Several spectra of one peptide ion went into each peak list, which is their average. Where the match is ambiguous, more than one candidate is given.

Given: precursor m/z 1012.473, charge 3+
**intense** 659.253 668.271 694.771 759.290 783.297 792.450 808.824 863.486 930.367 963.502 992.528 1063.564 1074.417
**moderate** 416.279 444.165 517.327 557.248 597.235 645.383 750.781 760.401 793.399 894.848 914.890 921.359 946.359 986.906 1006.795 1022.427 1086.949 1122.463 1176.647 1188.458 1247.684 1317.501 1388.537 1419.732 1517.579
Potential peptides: {"HLDC(+57.02)AADYQNEAEVGDALAEAFQTGLVK": "99%"}
Modified residues: carbamidomethylation on C4 | Calculated monoisotopic mass: 3034.3978 Da | Share of listed intensity explained: 90%
Fragment assignments:
y4: 416.279
NEAE internal: 444.165
y5: 517.327
b5: 597.235
y6: 645.383
b11²⁺: 659.253
b6: 668.271
b12²⁺: 694.771
b13-NH3²⁺: 750.781
b13²⁺: 759.290
b7: 783.297
y7: 792.450
b14²⁺: 808.824
y8: 863.486
b16²⁺: 894.848
b17-H2O²⁺: 921.359
b17²⁺: 930.367
b8: 946.359
b18²⁺: 986.906
y9: 992.528
b19²⁺: 1022.427
y10: 1063.564
b9: 1074.417
b20²⁺: 1086.949
b21²⁺: 1122.463
y11: 1176.647
b10: 1188.458
y12: 1247.684
b11: 1317.501
b12: 1388.537
y14: 1419.732
b13: 1517.579

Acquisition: Source organism: Zea mays. Fragmentation technique: CID.